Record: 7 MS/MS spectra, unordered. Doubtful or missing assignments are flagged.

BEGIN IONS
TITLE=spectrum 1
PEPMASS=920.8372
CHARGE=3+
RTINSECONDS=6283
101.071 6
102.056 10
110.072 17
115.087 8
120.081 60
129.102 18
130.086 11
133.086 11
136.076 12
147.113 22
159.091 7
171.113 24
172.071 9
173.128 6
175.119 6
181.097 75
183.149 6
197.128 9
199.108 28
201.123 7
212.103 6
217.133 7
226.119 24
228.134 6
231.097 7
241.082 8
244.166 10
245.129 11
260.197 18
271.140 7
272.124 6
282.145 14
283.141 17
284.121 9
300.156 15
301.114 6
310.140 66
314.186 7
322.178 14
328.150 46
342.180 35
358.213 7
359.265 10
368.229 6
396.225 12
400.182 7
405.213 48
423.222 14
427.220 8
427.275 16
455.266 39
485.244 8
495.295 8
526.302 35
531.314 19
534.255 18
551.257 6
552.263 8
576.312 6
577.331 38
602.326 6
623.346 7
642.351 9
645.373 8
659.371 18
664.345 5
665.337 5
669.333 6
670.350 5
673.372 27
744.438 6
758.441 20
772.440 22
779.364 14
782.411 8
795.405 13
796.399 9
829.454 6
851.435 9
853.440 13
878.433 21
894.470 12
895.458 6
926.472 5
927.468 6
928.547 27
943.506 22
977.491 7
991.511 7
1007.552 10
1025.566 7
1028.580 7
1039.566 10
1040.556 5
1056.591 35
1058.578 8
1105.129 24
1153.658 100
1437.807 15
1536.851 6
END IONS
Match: Q(-17.03)LPTEPPFIAFVGNLPQGLVQGDVIK, 65%
Explained peaks: {"147.113": "y(1)", "260.197": "y(2)", "359.265": "y(3)", "531.314": "y(5)", "659.371": "y(6)", "758.441": "y(7)", "928.547": "y(9)", "1153.658": "y(11)", "577.331": "y(11) 2+", "1437.807": "y(14)", "1105.129": "y(21) 2+", "322.178": "b(3)", "423.222": "b(4)", "552.263": "b(5)", "129.102": "y(1)-H2O", "130.086": "y(1)-NH3", "642.351": "y(6)-NH3", "405.213": "b(4)-H2O", "534.255": "b(5)-H2O", "197.128": "a(2)", "271.140": "internal VGN", "272.124": "internal GDV", "283.141": "internal PQG", "301.114": "internal QGD", "310.140": "internal PTE-H2O", "328.150": "internal PTE", "342.180": "internal PPF", "358.213": "internal PFI", "396.225": "internal LPQG", "400.182": "internal VQGD", "455.266": "internal PPFI", "495.295": "internal PQGLV", "526.302": "internal PPFIA", "673.372": "internal PPFIAF", "101.071": "immonium Q", "102.056": "immonium E", "120.081": "immonium F"}

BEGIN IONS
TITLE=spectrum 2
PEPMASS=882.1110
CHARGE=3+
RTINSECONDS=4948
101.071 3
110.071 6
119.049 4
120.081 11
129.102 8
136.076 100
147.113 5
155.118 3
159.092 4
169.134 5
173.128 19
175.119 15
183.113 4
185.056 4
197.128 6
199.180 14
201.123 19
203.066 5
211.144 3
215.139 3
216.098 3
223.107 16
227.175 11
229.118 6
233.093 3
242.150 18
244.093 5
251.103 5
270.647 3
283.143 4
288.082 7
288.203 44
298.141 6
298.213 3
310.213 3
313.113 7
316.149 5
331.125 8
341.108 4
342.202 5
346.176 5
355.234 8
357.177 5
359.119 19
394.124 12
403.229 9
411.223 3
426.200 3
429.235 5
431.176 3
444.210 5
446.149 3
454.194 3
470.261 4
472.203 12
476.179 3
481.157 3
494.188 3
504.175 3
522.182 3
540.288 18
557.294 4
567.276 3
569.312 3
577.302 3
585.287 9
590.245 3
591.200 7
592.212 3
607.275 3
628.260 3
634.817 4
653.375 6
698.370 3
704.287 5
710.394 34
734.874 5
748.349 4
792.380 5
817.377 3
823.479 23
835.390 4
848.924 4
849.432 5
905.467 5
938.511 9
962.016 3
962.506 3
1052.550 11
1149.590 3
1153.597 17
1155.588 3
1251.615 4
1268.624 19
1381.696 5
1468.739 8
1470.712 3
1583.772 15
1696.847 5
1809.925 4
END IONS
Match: LSYN(+0.98)DGAILIDSLDTNDIGLHDLR, 80%; else LSYNDGAILIDSLDTNDIGLHDLR at M+1, 10%
Deamidation and a 13C precursor both add about 1 Da.
Explained peaks under the best match: {"175.119": "y(1)", "288.203": "y(2)", "403.229": "y(3)", "540.288": "y(4)", "270.647": "y(4) 2+", "653.375": "y(5)", "710.394": "y(6)", "823.479": "y(7)", "938.511": "y(8)", "1052.550": "y(9)", "1153.597": "y(10)", "577.302": "y(10) 2+", "1268.624": "y(11)", "634.817": "y(11) 2+", "1381.696": "y(12)", "1468.739": "y(13)", "734.874": "y(13) 2+", "1583.772": "y(14)", "792.380": "y(14) 2+", "1696.847": "y(15)", "848.924": "y(15) 2+", "1809.925": "y(16)", "905.467": "y(16) 2+", "962.016": "y(17) 2+", "201.123": "b(2)", "835.390": "b(8)", "183.113": "b(2)-H2O", "346.176": "b(3)-H2O", "704.287": "b(7)-H2O", "817.377": "b(8)-H2O", "173.128": "a(2)", "185.056": "internal DS-H2O", "199.180": "internal IL-CO", "203.066": "internal DS", "216.098": "internal TN", "223.107": "internal SY-CO", "227.175": "internal IL", "229.118": "internal ID", "233.093": "internal SY-H2O", "242.150": "internal GAI", "244.093": "internal DGA", "251.103": "internal SY", "288.082": "internal N(+0.98)DG", "298.141": "internal IDS-H2O", "298.213": "internal AIL", "313.113": "internal DTN-H2O", "316.149": "internal IDS", "331.125": "internal DTN", "342.202": "internal LID", "355.234": "internal GAIL", "357.177": "internal DGAI", "359.119": "internal N(+0.98)DGA", "394.124": "internal YN(+0.98)D", "429.235": "internal LIDS", "431.176": "internal DSLD", "444.210": "internal LDTN", "446.149": "internal DTND", "481.157": "internal SYN(+0.98)D", "110.071": "immonium H", "136.076": "immonium Y", "849.432": "y(15) 2+ isotope"}

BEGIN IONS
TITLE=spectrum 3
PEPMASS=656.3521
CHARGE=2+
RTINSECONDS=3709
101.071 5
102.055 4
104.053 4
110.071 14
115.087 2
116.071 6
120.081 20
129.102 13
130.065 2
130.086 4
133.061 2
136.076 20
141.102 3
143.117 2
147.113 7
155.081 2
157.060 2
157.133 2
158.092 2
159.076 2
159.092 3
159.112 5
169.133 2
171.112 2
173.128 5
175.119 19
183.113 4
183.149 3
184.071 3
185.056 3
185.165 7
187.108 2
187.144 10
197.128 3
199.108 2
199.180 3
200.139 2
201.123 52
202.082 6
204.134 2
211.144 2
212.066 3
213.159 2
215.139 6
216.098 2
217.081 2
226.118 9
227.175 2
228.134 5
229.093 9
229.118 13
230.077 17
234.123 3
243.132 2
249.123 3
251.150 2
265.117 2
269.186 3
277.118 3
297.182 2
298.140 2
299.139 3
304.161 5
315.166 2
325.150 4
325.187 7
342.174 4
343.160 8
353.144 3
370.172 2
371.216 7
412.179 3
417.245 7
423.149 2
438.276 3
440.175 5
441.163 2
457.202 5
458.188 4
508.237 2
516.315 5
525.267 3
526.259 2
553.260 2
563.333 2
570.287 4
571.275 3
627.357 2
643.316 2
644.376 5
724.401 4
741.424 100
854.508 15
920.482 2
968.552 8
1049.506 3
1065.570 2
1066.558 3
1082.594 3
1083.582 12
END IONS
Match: DLNN(+0.98)LPQVLER, 50%; else DLN(+0.98)NLPQVLER, 25%; else DLNNLPQVLER at M+1, 15%
Explained peaks under the best match: {"175.119": "y(1)", "304.161": "y(2)", "417.245": "y(3)", "516.315": "y(4)", "644.376": "y(5)", "741.424": "y(6)", "371.216": "y(6) 2+", "854.508": "y(7)", "1083.582": "y(9)", "229.118": "b(2)", "343.160": "b(3)", "458.188": "b(4)", "571.275": "b(5)", "158.092": "y(1)-NH3", "724.401": "y(6)-NH3", "1065.570": "y(9)-H2O", "1066.558": "y(9)-NH3", "325.150": "b(3)-H2O", "440.175": "b(4)-H2O", "441.163": "b(4)-NH3", "553.260": "b(5)-H2O", "201.123": "a(2)", "315.166": "a(3)", "183.149": "internal LP-CO", "185.165": "internal VL-CO", "200.139": "internal LN-CO", "202.082": "internal NN(+0.98)-CO", "211.144": "internal LP", "213.159": "internal VL", "215.139": "internal LE-CO", "226.118": "internal PQ", "228.134": "internal LN", "230.077": "internal NN(+0.98)", "243.132": "internal LE", "325.187": "internal PQV", "101.071": "immonium Q", "102.055": "immonium E"}

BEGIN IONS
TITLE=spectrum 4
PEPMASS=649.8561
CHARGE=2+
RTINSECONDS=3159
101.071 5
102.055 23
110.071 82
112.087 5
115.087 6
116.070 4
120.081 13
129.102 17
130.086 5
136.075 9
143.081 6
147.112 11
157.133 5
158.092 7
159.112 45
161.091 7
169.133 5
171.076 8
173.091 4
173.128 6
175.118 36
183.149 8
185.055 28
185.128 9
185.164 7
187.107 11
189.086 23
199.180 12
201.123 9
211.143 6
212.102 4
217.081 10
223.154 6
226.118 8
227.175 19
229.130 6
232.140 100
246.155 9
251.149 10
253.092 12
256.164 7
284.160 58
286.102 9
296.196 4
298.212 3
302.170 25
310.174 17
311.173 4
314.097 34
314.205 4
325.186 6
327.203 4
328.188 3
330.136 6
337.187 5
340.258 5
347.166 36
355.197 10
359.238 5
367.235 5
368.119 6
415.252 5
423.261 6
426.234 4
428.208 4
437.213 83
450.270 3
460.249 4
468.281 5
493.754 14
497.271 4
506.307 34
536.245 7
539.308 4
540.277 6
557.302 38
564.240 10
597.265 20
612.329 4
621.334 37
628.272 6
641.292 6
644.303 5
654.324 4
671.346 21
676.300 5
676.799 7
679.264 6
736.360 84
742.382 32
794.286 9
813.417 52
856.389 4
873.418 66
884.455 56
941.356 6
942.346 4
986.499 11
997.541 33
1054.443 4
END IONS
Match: TSILAAANPIN(+0.98)GR, 99%
Theoretical neutral mass: 1297.6990 Da; Precursor mass error: -1.1 ppm; Intensity explained: 38%; Bonds covered: 11 of 12
Explained peaks: {"175.118": "y(1)", "232.140": "y(2)", "347.166": "y(3)", "460.249": "y(4)", "557.302": "y(5)", "671.346": "y(6)", "742.382": "y(7)", "813.417": "y(8)", "884.455": "y(9)", "997.541": "y(10)", "189.086": "b(2)", "302.170": "b(3)", "415.252": "b(4)", "158.092": "y(1)-NH3", "330.136": "y(3)-NH3", "540.277": "y(5)-NH3", "654.324": "y(6)-NH3", "171.076": "b(2)-H2O", "284.160": "b(3)-H2O", "468.281": "b(5)-H2O", "161.091": "a(2)", "256.164": "internal LAA", "296.196": "internal SIL-H2O", "298.212": "internal ILA", "314.205": "internal SIL", "325.186": "internal NPI", "327.203": "internal LAAA", "112.087": "immonium R-NH3"}

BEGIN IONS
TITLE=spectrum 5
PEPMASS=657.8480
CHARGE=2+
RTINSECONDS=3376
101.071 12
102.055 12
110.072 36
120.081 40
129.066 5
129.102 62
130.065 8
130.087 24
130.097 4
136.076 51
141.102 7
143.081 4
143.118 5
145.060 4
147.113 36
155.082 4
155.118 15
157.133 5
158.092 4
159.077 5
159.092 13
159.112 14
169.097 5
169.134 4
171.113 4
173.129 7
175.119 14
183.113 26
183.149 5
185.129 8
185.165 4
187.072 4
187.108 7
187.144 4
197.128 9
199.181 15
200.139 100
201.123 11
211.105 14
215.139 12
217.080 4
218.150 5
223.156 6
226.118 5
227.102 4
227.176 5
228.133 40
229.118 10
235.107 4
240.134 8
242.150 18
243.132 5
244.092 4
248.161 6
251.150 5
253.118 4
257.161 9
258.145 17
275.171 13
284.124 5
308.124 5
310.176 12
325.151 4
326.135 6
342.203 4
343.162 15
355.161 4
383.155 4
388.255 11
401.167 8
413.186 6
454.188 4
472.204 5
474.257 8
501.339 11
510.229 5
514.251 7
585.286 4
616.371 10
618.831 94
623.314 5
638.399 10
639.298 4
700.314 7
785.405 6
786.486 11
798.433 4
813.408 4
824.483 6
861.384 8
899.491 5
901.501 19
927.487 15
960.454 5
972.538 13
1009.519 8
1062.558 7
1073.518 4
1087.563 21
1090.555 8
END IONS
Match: NLDAN(+0.98)GIDLIQK, 98%
Theoretical neutral mass: 1313.6827 Da; Precursor mass error: -0.9 ppm; Intensity explained: 38%; Bonds covered: 8 of 11
Explained peaks: {"147.113": "y(1)", "275.171": "y(2)", "388.255": "y(3)", "501.339": "y(4)", "616.371": "y(5)", "901.501": "y(8)", "972.538": "y(9)", "1087.563": "y(10)", "228.133": "b(2)", "343.162": "b(3)", "129.102": "y(1)-H2O", "130.087": "y(1)-NH3", "257.161": "y(2)-H2O", "258.145": "y(2)-NH3", "211.105": "b(2)-NH3", "325.151": "b(3)-H2O", "326.135": "b(3)-NH3", "200.139": "a(2)", "244.092": "internal AN(+0.98)G", "342.203": "internal IDL", "401.167": "internal N(+0.98)GID", "101.071": "immonium Q"}

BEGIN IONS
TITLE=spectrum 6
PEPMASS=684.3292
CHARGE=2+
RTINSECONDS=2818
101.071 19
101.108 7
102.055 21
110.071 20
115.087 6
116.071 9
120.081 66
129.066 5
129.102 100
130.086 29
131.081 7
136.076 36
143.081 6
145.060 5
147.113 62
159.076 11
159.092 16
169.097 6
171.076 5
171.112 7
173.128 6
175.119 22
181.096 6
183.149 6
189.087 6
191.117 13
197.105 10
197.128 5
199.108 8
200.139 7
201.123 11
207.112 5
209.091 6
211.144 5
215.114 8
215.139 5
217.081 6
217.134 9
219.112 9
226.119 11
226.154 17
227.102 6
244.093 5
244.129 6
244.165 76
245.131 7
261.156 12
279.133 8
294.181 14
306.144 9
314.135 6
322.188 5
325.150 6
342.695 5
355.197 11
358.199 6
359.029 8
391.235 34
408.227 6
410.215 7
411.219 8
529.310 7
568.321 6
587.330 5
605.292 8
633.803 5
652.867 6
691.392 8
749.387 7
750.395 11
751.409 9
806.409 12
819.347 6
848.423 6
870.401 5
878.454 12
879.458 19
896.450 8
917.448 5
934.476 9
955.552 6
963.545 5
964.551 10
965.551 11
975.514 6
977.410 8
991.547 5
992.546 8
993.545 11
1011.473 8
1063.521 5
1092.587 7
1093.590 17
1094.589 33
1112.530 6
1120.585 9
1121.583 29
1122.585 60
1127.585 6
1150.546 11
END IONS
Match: TGPTDFKDDPFK, 99%
Theoretical neutral mass: 1366.6405 Da; Precursor mass error: +2.4 ppm; Intensity explained: 30%; Bonds covered: 9 of 11
Explained peaks: {"147.113": "y(1)", "294.181": "y(2)", "391.235": "y(3)", "749.387": "y(6)", "896.450": "y(7)", "1011.473": "y(8)", "1112.530": "y(9)", "605.292": "y(10) 2+", "633.803": "y(11) 2+", "159.076": "b(2)", "977.410": "b(9)", "129.102": "y(1)-H2O", "130.086": "y(1)-NH3", "131.081": "a(2)", "314.135": "internal PTD", "101.108": "immonium K", "120.081": "immonium F"}

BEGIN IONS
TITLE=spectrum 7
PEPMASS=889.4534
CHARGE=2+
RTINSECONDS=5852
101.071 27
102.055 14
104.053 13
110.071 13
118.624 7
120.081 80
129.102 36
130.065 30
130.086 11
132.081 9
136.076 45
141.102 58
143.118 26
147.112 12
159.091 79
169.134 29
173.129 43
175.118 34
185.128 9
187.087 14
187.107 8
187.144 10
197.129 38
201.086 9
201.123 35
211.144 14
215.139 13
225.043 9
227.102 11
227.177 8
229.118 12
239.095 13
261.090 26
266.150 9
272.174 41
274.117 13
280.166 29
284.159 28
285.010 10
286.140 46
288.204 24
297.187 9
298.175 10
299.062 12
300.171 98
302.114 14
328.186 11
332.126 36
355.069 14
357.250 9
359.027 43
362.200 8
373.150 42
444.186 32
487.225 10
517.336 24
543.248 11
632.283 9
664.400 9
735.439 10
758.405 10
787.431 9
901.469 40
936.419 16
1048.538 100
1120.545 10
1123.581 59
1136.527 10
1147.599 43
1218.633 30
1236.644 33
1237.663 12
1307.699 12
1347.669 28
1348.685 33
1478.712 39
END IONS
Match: LWMEAVFNQLEEIR, 99%
Theoretical neutral mass: 1776.8869 Da; Precursor mass error: +3.0 ppm; Intensity explained: 39%; Bonds covered: 9 of 13
Explained peaks: {"175.118": "y(1)", "288.204": "y(2)", "787.431": "y(6)", "901.469": "y(7)", "1048.538": "y(8)", "1147.599": "y(9)", "1218.633": "y(10)", "1347.669": "y(11)", "1478.712": "y(12)", "300.171": "b(2)", "272.174": "a(2)", "332.126": "internal MEA", "101.071": "immonium Q", "102.055": "immonium E", "104.053": "immonium M", "120.081": "immonium F", "159.091": "immonium W"}

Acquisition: The sample analysed here came from Drosophila melanogaster. Protease: trypsin. How were the spectra acquired? On Q Exactive, using HCD.